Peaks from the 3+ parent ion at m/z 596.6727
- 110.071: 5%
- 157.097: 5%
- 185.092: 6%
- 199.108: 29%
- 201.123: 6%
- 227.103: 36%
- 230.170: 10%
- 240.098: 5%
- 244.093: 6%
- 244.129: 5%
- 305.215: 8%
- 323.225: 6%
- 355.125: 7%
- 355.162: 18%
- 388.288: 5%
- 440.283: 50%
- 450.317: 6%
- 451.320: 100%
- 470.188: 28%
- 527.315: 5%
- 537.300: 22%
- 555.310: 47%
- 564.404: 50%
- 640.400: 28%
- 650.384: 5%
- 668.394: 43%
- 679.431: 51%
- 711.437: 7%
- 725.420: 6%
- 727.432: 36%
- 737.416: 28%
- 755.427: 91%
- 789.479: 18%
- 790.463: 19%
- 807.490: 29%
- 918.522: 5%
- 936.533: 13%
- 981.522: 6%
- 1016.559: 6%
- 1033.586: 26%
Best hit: [+304.2071]-YSLSPEQDIK[+304.2071] (near certain, 99%)
Modifications: a TMTpro tag on the N-terminus and a TMTpro tag on K10
Calculated monoisotopic mass: 1786.9962 Da
Precursor mass error: +0.0 ppm
Backbone bonds with an ion: 8 of 9
Organism: Rattus norvegicus
Measured neutral mass: 1786.996 Da
Order not shown by the fragments: Y1-S2
Peak assignments: 157.097 (int. SP-CO), 185.092 (int. SP), 199.108 (int. PE-CO), 201.123 (int. SL), 227.103 (int. PE), 244.093 (int. QD), 305.215 (intact tag), 355.162 (int. PEQ), 440.283 (a(1)), 451.320 (y(1)), 470.188 (int. PEQD), 527.315 (a(2)), 537.300 (b(2)-H2O), 555.310 (b(2)), 564.404 (y(2)), 640.400 (a(3)), 650.384 (b(3)-H2O), 668.394 (b(3)), 679.431 (y(3)), 727.432 (a(4)), 737.416 (b(4)-H2O), 755.427 (b(4)), 789.479 (y(4)-H2O), 790.463 (y(4)-NH3), 807.490 (y(4)), 918.522 (y(5)-H2O), 936.533 (y(5)), 981.522 (b(6)), 1016.559 (y(6)-NH3), 1033.586 (y(6))

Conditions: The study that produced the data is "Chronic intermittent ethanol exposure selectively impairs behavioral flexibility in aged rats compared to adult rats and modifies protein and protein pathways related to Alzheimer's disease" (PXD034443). Organism of origin: Rattus norvegicus. Sample details: material: hippocampus; time: young adult (8 weeks old at start); tmt mix: ethanol gavage and water gavage rats; fraction: 3. The digesting enzyme was trypsin. The instrument in this experiment was Q Exactive HF.